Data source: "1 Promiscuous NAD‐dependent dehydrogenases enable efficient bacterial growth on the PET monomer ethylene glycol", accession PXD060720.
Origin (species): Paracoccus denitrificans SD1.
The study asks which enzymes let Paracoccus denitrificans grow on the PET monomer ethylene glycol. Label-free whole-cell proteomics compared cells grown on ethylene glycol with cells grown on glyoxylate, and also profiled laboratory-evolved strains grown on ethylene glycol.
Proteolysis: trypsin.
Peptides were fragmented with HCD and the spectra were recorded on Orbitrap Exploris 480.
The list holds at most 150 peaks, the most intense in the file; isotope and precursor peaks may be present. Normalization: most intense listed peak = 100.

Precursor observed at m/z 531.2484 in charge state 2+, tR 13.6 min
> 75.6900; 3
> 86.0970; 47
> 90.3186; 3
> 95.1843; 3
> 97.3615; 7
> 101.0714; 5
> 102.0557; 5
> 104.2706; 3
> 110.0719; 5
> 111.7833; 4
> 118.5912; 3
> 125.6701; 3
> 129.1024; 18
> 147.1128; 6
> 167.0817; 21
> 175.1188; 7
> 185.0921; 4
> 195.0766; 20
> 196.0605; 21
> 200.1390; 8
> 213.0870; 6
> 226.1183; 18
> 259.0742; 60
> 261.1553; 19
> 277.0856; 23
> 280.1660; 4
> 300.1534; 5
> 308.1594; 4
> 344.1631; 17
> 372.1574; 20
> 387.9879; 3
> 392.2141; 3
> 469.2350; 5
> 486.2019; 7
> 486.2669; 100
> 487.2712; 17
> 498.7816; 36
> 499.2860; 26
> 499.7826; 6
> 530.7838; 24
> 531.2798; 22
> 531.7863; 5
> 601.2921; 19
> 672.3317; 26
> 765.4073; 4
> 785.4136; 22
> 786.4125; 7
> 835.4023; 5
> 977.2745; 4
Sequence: EM[Oxidation]IADPQNK
Confidence: 0.99
Modifications: oxidation on M2
Formula: C43H72N12O17S
Precursor error: -3.4 ppm
Intensity explained: 60%
From protein: Citrate synthase (Pden_3716, A1B8D9)
Position in protein: 400-408
Organism: Paracoccus denitrificans
Neutral mass: 1060.482 Da
Assigned peaks:
y4 486.27
b2-H2O 259.07
immonium L/I 86.10
y6 672.33
b2 277.09
y7 785.41
b3-H2O 372.16
y5 601.29
y2 261.16
internal-PQ 226.12
y1-H2O 129.10
y4 13C 487.27
y7 13C 786.41
y1 147.11
b2-CH4SO 213.09
a1 102.06
immonium Q 101.07
internal-IAD 300.15
y4-NH3 469.24